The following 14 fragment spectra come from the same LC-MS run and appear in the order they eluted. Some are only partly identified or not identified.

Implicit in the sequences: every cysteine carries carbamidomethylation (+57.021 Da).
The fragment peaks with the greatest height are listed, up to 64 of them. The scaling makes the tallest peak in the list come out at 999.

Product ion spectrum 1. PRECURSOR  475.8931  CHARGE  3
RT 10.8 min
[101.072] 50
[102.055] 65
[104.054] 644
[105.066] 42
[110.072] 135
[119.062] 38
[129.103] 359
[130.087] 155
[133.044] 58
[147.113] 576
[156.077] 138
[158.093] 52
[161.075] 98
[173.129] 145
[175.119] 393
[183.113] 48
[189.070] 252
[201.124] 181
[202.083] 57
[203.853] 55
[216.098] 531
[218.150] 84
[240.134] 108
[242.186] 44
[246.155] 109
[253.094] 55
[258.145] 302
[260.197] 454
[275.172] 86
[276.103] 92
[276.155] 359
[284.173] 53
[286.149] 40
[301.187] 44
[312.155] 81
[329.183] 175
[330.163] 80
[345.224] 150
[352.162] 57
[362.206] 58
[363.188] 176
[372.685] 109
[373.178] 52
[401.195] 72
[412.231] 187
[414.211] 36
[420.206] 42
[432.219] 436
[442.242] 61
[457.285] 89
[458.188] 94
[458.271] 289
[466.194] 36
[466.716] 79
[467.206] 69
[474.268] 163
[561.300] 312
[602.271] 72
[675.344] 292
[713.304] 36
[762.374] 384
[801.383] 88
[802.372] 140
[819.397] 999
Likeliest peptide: VDHLTEQCSAHK selected as M+1
Probability: 80%
Other contenders: none close
Assigned peaks: 147.113 (y1); 129.103 (y1-H2O); 130.087 (y1-NH3); 110.072 (immonium H); 602.271 (y5); 102.055 (immonium E); 442.242 (y4); 133.044 (immonium C(cam)); 352.162 (b3); 284.173 (y2); 101.072 (immonium Q); 713.304 (y6-NH3)

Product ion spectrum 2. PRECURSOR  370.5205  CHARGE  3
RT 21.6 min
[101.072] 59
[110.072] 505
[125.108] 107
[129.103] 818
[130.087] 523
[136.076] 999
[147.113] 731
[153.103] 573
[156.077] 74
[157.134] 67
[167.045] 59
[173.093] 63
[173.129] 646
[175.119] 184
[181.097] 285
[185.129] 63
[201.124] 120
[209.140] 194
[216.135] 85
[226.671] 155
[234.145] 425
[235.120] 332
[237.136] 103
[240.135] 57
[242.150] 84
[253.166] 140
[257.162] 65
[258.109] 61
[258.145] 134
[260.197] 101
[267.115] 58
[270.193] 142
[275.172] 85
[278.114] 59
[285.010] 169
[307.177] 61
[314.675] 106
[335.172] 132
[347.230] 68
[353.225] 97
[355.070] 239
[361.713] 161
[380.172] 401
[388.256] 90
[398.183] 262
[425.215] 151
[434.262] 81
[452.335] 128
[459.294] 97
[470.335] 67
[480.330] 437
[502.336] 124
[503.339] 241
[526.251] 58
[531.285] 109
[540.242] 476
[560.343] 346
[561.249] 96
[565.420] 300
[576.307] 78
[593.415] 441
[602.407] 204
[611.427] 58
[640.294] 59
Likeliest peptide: HPYYNSISK selected as M+1
Probability: 99%
Other contenders: none close
Intensity explained: 39%
Assigned peaks: 136.076 (immonium Y); 129.103 (y1-H2O); 147.113 (y1); 130.087 (y1-NH3); 110.072 (immonium H); 234.145 (y2); 380.172 (b3-H2O); 235.120 (b2); 398.183 (b3); 561.249 (b4); 216.135 (y2-H2O); 434.262 (y4); 347.230 (y3)

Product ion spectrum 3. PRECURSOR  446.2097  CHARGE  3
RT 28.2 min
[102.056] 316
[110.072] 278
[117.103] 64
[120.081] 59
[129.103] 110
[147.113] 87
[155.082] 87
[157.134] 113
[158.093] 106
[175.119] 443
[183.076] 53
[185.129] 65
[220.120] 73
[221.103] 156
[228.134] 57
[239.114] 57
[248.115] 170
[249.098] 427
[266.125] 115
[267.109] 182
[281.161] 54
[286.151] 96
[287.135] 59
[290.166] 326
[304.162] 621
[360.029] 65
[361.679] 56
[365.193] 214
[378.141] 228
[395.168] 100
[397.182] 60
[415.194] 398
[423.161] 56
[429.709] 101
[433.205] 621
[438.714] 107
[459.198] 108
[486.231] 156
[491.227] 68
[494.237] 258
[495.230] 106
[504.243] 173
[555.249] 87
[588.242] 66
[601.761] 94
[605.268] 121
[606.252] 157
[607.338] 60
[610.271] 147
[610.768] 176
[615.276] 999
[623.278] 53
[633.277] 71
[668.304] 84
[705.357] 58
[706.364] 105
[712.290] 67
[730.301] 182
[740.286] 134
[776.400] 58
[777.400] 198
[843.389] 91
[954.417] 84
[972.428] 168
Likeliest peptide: unidentified

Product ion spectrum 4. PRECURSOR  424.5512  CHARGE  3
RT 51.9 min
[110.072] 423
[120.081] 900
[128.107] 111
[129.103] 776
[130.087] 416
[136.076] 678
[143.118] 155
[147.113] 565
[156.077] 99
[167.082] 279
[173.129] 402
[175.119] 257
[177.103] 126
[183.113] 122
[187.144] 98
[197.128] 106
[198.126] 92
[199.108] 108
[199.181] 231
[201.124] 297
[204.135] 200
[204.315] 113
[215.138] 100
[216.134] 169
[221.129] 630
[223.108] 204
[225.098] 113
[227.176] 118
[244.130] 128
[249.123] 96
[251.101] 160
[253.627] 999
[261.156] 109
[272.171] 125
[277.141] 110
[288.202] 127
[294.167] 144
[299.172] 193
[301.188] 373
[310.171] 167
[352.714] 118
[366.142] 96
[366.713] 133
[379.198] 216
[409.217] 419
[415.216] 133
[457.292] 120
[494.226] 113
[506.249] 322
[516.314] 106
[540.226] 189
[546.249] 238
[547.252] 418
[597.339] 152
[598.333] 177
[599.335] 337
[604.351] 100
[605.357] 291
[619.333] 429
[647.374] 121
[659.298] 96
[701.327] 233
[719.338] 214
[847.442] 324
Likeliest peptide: HRPDLIDYS(fo)K
Probability: 85%
Other contenders: none close
Error: +0.9 ppm; Intensity explained: 38%
Assigned peaks: 253.627 (b4 2+); 129.103 (y1-H2O); 136.076 (immonium Y); 147.113 (y1); 619.333 (b5); 110.072 (immonium H); 130.087 (y1-NH3); 847.442 (b7); 506.249 (b4); 540.226 (y4); 310.171 (b5 2+); 294.167 (b2); 366.713 (b6 2+); 415.216 (b7-H2O 2+); 244.130 (y2-H2O); 277.141 (b2-NH3)

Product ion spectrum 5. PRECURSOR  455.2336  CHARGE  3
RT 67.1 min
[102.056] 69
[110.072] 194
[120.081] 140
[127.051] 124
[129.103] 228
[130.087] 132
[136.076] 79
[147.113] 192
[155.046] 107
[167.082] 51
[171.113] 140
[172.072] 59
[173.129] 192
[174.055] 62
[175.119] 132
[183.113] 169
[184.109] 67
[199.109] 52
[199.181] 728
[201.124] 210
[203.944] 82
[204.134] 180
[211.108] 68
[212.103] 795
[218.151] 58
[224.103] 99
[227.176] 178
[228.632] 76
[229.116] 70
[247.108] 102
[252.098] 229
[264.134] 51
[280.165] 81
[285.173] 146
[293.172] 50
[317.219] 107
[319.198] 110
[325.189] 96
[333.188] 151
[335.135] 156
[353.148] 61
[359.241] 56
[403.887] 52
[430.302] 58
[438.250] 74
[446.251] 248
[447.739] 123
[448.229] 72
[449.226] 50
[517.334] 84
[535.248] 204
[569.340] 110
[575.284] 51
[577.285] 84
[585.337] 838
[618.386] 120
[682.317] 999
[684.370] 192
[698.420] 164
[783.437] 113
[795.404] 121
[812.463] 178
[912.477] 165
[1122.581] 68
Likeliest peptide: GN(-nh3)PTVEVDLHTAK
Probability: 60%
Other contenders: none close
Assigned peaks: 252.098 (b3); 129.103 (y1-H2O); 201.124 (y2-NH3); 110.072 (immonium H); 147.113 (y1); 684.370 (y6); 912.477 (y8); 335.135 (b4-H2O); 285.173 (y5 2+); 130.087 (y1-NH3); 127.051 (a2); 447.739 (y8-H2O 2+); 783.437 (y7); 319.198 (y3); 569.340 (y5); 155.046 (b2); 224.103 (a3); 228.632 (y4 2+); 438.250 (y4-H2O); 448.229 (y8-NH3 2+); 102.056 (immonium E); 353.148 (b4); 218.151 (y2); 403.887 (y11 3+); 449.226 (precursor-H2O 3+)

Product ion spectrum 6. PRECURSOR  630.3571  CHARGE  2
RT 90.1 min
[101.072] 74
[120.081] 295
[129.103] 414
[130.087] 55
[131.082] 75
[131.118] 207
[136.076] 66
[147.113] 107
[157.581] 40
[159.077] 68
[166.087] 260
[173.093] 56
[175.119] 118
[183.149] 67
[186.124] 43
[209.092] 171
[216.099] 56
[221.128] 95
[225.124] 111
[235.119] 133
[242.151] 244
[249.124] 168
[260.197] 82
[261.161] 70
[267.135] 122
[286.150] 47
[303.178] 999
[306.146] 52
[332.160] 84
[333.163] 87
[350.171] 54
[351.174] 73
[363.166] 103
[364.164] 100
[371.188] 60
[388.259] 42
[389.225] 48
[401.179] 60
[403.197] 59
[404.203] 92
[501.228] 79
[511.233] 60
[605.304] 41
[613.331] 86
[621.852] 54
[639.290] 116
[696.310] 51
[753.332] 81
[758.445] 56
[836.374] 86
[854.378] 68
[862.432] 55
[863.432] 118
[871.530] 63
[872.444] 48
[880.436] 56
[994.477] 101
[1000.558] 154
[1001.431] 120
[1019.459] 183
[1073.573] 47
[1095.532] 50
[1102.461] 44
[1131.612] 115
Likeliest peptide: KMELQEIQLK
Probability: 45%
Other contenders: KMEIQEIQLK 45%
The I/L forms fit the peaks equally well.
Assigned peaks, taking the likeliest candidate: 129.103 (y1-H2O); 1000.558 (y8); 1131.612 (y9); 147.113 (y1); 260.197 (y2); 101.072 (immonium Q); 871.530 (y7); 371.188 (b6-H2O 2+); 758.445 (y6); 130.087 (y1-NH3); 621.852 (precursor-NH3 2+); 872.444 (b7); 388.259 (y3)

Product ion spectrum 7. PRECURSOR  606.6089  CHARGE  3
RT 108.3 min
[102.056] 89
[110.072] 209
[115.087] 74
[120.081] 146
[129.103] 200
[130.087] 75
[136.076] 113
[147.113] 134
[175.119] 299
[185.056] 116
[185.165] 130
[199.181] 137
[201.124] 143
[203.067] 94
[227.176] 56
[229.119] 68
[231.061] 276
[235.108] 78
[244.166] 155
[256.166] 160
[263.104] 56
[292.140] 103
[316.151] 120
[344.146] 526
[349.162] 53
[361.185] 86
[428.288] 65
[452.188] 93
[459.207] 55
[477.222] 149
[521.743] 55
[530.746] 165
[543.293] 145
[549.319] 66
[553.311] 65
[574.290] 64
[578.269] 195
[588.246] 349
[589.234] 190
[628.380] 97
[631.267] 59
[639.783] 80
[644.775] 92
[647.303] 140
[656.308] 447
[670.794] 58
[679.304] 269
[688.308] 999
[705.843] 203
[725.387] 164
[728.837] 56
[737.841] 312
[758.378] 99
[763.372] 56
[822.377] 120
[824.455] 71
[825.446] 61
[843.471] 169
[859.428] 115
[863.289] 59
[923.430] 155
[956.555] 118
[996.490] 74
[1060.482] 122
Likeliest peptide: DDIVPW(diox)HTSM(ox)QVADR
Probability: 90%
Other contenders: none close
Error: -0.1 ppm; Intensity explained: 54%
Assigned peaks: 688.308 (y11 2+); 344.146 (b3); 656.308 (y11-CH4SO 2+); 737.841 (y12 2+); 175.119 (y1); 231.061 (b2); 679.304 (y11-H2O 2+); 110.072 (immonium H); 705.843 (y12-CH4SO 2+); 530.746 (y9 2+); 923.430 (y8); 201.124 (internal-DI-CO); 1060.482 (y9); 822.377 (y7); 316.151 (a3); 859.428 (y8-CH4SO); 758.378 (y7-CH4SO); 203.067 (a2); 361.185 (y3); 639.783 (y10 2+); 996.490 (y9-CH4SO); 229.119 (internal-DI); 631.267 (y10-NH3 2+); 728.837 (y12-H2O 2+); 521.743 (y9-H2O 2+)

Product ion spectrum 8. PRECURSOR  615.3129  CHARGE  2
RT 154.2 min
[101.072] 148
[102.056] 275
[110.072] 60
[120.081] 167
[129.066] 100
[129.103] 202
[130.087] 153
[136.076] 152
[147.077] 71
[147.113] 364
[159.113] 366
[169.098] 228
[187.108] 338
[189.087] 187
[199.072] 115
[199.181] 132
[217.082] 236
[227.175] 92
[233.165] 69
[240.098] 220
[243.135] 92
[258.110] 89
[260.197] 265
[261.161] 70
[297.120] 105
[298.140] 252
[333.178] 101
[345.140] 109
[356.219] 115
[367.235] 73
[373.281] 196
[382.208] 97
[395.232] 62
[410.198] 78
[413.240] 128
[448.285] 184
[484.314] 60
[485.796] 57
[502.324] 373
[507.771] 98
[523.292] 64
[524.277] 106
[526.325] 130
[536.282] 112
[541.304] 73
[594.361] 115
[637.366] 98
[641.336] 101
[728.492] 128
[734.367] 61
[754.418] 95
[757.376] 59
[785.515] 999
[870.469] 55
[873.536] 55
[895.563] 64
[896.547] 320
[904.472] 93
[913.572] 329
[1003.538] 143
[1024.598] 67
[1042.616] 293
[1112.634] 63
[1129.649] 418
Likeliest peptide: ASGPYLTHQQK
Probability: 75%
Other contenders: QEPPEM(ox)ELLK 10%
The fragments do not clearly separate these candidates.
Assigned peaks, taking the likeliest candidate: 147.113 (y1); 129.103 (y1-H2O); 130.087 (y1-NH3); 136.076 (immonium Y); 101.072 (immonium Q); 536.282 (y9 2+); 641.336 (y5); 507.771 (y8 2+); 754.418 (y6); 110.072 (immonium H)

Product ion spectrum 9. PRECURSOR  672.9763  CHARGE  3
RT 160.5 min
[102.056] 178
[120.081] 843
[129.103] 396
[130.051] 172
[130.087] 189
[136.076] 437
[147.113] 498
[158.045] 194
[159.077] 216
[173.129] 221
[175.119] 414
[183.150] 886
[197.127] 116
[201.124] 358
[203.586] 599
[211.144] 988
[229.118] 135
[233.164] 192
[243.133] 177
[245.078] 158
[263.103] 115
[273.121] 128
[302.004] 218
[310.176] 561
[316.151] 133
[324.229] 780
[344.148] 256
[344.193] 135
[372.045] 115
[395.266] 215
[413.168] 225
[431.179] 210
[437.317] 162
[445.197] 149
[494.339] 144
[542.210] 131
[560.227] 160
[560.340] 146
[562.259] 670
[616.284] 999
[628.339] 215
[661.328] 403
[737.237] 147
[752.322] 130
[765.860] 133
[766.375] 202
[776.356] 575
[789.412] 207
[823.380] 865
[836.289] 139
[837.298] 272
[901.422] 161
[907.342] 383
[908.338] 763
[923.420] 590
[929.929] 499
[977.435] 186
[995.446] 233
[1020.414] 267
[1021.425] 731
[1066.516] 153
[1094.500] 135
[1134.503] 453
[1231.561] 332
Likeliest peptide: GTGGVDTAAVGSVFDVSNADR, carrying a sodium ion in place of a proton (+21.982 Da) at an undetermined site
Probability: 90%
Other contenders: none close
Assigned peaks: 823.380 (y16 2+); 120.081 (immonium F); 562.259 (y5); 923.420 (y8); 776.356 (y7); 929.929 (y19 2+); 175.119 (y1); 661.328 (y6); 995.446 (b12); 159.077 (b2); 977.435 (b12-H2O); 901.422 (y18 2+); 1066.516 (a13); 1094.500 (b13); 752.322 (b9); 273.121 (b4)

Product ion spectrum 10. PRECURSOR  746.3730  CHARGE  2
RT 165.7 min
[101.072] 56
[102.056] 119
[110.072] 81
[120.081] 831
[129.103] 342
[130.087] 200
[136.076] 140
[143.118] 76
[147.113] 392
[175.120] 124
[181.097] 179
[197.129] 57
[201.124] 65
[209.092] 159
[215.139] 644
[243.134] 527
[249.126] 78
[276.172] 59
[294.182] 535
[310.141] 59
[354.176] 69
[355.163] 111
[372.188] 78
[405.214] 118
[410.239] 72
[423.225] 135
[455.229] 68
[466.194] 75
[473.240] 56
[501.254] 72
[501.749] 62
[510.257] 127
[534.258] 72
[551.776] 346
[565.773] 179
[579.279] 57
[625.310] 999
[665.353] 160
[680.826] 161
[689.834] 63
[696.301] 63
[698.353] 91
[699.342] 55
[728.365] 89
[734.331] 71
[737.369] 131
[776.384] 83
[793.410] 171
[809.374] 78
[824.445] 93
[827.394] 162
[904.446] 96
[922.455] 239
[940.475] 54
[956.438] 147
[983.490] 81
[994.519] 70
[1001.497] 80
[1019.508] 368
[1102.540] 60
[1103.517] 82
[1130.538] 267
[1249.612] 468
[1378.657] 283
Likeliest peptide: IEFT(-h2o)PEQIEEFK
Probability: 90%
Other contenders: none close
Error: +1.4 ppm; Intensity explained: 79%
Assigned peaks: 625.310 (y10 2+); 120.081 (immonium F); 215.139 (a2); 294.182 (y2); 243.134 (b2); 1249.612 (y10); 147.113 (y1); 1019.508 (y8); 551.776 (y9 2+); 129.103 (y1-H2O); 1378.657 (y11); 922.455 (y7); 130.087 (y1-NH3); 181.097 (internal-T(-h2o)P); 793.410 (y6); 827.394 (b7); 680.826 (y11-H2O 2+); 665.353 (y5); 423.225 (y3); 737.369 (precursor-H2O 2+); 510.257 (y8 2+); 102.056 (immonium E); 405.214 (y3-H2O); 355.163 (internal-PEQ); 904.446 (y7-H2O); 776.384 (y6-NH3); 1001.497 (y8-H2O); 372.188 (b3-H2O); 534.258 (y4-H2O); 501.254 (y8-H2O 2+); 455.229 (b4-H2O); 689.834 (y11 2+); 501.749 (y8-NH3 2+); 1102.540 (y9); 310.141 (internal-T(-h2o)PE); 276.172 (y2-H2O); 473.240 (b4); 101.072 (immonium Q); 699.342 (b6); 940.475 (b8)

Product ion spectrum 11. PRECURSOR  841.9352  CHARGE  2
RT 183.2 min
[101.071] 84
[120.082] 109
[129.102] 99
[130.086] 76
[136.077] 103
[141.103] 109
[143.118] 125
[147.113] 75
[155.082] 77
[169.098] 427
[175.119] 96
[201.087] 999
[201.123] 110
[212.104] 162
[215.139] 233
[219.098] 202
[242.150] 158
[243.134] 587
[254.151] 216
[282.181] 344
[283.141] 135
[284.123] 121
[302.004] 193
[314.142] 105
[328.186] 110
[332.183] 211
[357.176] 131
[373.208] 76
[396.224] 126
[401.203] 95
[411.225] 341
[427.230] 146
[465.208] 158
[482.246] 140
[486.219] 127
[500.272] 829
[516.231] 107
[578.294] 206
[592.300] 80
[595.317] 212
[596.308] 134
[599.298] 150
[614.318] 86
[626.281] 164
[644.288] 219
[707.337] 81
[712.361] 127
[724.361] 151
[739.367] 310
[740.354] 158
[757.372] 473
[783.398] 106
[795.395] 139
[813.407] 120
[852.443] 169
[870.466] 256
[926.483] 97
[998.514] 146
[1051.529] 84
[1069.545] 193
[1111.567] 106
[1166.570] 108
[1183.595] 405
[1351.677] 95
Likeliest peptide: GTLEDQIIQANPALEA
Probability: 99%
Other contenders: none close
Error: +2.1 ppm; Intensity explained: 76%
Assigned peaks: 201.087 (y2-H2O); 500.272 (y5); 243.134 (internal-LE); 757.372 (b7); 169.098 (internal-PA); 1183.595 (b11); 282.181 (internal-PAL); 411.225 (internal-PALE); 739.367 (b7-H2O); 870.466 (b8); 215.139 (internal-TL); 644.288 (b6); 254.151 (b3-H2O); 332.183 (y3); 219.098 (y2); 1069.545 (b10); 852.443 (b8-H2O); 626.281 (b6-H2O); 212.104 (internal-NP); 242.150 (internal-QI); 740.354 (b7-NH3); 998.514 (b9); 427.230 (internal-IQAN); 795.395 (y8-H2O); 283.141 (internal-ANP); 596.308 (y6-H2O); 357.176 (internal-DQI); 486.219 (internal-LEDQ); 396.224 (internal-NPAL); 813.407 (y8); 141.103 (internal-PA-CO); 1166.570 (b11-NH3); 516.231 (b5); 926.483 (y9); 401.203 (b4); 1351.677 (b13); 614.318 (y6); 1051.529 (b10-H2O); 101.071 (immonium Q); 373.208 (a4)

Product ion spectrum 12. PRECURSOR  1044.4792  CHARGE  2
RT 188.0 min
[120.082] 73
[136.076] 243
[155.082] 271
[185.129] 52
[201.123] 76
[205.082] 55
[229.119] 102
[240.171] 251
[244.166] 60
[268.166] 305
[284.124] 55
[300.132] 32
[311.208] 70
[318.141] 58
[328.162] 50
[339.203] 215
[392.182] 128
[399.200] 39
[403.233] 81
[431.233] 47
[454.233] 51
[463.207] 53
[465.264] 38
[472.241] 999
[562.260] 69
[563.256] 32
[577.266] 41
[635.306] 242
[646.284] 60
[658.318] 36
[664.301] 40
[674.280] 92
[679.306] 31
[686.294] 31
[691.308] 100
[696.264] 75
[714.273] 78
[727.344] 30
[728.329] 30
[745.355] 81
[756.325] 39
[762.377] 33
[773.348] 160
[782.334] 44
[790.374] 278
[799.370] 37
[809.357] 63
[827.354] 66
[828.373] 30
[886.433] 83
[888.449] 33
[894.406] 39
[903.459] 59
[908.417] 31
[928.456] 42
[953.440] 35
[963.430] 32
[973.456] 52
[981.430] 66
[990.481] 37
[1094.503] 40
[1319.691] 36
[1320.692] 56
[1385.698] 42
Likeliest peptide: DLYANNVLSGGTTM(ox)YPGIAD
Probability: 99%
Other contenders: none close
Error: -3.8 ppm; Intensity explained: 65%
Assigned peaks: 472.241 (y5); 268.166 (internal-PGI); 790.374 (b7); 155.082 (internal-PG); 136.076 (immonium Y); 635.306 (y6); 339.203 (internal-PGIA); 773.348 (b7-NH3); 392.182 (b3); 229.119 (b2); 691.308 (b6); 674.280 (b6-NH3); 886.433 (b8-NH3); 201.123 (a2); 903.459 (b8); 205.082 (y2); 185.129 (internal-IA); 973.456 (b9-NH3); 454.233 (y5-H2O); 328.162 (internal-NNV); 431.233 (internal-YPGI); 782.334 (y7); 577.266 (b5); 399.200 (internal-ANNV); 762.377 (a7); 300.132 (internal-ANN)

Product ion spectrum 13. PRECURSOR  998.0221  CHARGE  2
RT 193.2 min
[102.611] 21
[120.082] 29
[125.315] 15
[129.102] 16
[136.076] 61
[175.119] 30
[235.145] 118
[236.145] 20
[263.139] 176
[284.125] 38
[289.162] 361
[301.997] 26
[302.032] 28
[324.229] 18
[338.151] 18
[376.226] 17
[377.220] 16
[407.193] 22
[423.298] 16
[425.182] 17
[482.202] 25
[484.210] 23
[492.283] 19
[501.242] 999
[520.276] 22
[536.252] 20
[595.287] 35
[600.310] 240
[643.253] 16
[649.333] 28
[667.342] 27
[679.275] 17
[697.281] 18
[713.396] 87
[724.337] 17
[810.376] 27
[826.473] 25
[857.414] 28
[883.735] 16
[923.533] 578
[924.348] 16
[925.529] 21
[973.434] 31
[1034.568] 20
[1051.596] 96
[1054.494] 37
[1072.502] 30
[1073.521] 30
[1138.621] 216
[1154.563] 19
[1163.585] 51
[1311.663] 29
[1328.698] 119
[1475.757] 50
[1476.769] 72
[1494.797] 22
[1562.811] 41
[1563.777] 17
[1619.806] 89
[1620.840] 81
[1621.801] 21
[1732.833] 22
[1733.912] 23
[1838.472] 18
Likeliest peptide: VYIGSFW(kyn)SQPLLVPDNR
Probability: 90%
Other contenders: none close
Error: +1.7 ppm; Intensity explained: 84%
Assigned peaks: 501.242 (y4); 923.533 (y8); 289.162 (y2); 600.310 (y5); 1138.621 (y10); 263.139 (b2); 1328.698 (y11); 235.145 (a2); 1051.596 (y9); 1619.806 (y14); 713.396 (y6); 1476.769 (b13-H2O); 136.076 (immonium Y); 1475.757 (y12); 1562.811 (y13); 1054.494 (b9-H2O); 1072.502 (b9); 175.119 (y1); 1311.663 (y11-NH3); 120.082 (immonium F); 857.414 (b7); 649.333 (b6-H2O); 667.342 (b6); 482.202 (internal-GSFW(kyn)); 826.473 (y7); 484.210 (y4-NH3); 520.276 (b5); 1494.797 (b13); 1034.568 (y9-NH3); 236.145 (a2 iso1); 492.283 (a5); 338.151 (internal-FW(kyn)); 324.229 (internal-PLL); 376.226 (b3); 425.182 (internal-SFW(kyn)); 423.298 (internal-PLLV)

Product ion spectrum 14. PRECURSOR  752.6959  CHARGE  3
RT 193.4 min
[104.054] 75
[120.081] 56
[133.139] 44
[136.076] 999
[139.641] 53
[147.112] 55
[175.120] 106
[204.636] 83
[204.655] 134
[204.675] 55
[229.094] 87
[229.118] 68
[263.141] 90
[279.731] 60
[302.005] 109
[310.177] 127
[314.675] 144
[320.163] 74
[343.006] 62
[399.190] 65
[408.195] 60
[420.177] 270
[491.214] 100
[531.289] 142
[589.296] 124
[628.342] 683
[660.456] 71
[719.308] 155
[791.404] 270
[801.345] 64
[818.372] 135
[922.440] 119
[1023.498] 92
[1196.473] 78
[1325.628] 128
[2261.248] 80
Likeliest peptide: (fo)-DLYANNVLSGGTTMYPGIADR
Probability: 65%
Other contenders: none close
Assigned peaks: 136.076 (immonium Y); 628.342 (y6); 791.404 (y7); 420.177 (b3); 719.308 (b6); 314.675 (y6 2+); 531.289 (y5); 818.372 (b7); 1325.628 (y13); 922.440 (y8); 175.120 (y1); 491.214 (b4); 1023.498 (y9); 229.094 (internal-NN); 104.054 (immonium M); 229.118 (a2); 801.345 (b7-NH3)

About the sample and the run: This one is from Homo sapiens. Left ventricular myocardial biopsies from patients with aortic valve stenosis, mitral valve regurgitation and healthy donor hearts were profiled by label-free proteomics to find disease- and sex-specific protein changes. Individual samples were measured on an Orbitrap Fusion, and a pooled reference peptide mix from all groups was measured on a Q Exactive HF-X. Experimental condition: run type: pooled QC; method: Q Exactive HF-X, label-free data-dependent acquisition, unfractionated. Protease for the digest: trypsin. Note that fragmentation was by HCD.